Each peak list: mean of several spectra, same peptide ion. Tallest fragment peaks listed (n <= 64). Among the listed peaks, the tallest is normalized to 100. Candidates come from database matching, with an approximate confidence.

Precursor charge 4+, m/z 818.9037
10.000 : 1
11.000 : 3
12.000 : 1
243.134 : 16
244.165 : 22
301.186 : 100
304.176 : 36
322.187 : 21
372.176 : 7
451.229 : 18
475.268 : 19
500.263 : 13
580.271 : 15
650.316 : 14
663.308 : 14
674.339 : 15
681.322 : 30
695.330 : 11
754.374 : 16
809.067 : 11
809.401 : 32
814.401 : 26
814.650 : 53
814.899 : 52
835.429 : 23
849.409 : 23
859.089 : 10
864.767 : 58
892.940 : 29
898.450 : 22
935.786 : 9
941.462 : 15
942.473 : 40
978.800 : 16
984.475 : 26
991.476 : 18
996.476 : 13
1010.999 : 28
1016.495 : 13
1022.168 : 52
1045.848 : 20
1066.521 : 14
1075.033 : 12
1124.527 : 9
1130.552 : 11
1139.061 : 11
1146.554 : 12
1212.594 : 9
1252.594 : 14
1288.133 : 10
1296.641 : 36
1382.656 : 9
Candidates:
1. HALEETPAFQQHVDKLEQGDREGLQDGPK [99%]
Modified residues: none
Monoisotopic mass: 3271.5858 Da
From protein: Proline/betaine transporter (proP, P0C0L7)
Residues: 219-247
Fragment annotation: 243.13 (int LE), 244.17 (y2), 301.19 (y3), 304.18 (b3-H2O), 322.19 (b3), 372.18 (int LEE), 451.23 (b4), 500.26 (y9++), 580.27 (b5), 650.32 (y12++), 663.31 (b6-H2O), 674.34 (y18+++), 681.32 (b6), 695.33 (b12++), 814.40 (prec-H2O++++), 814.65 (prec-NH3++++), 814.90 (prec-NH3++++ 13C), 835.43 (y15++), 849.41 (b8), 864.77 (y23+++), 892.94 (y16++), 898.45 (y24+++), 941.46 (y25+++), 942.47 (y17++), 984.48 (y26+++), 991.48 (b26+++), 996.48 (b9), 1011.00 (y18++), 1022.17 (y27+++), 1045.85 (y28+++), 1066.52 (y19-NH3++), 1075.03 (y19++), 1124.53 (b10), 1130.55 (y20-NH3++), 1139.06 (y20++), 1212.59 (y21++), 1252.59 (b11), 1288.13 (y23-NH3++), 1296.64 (y23++)

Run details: Sample origin: Escherichia coli. For these spectra the fragmentation method was HCD.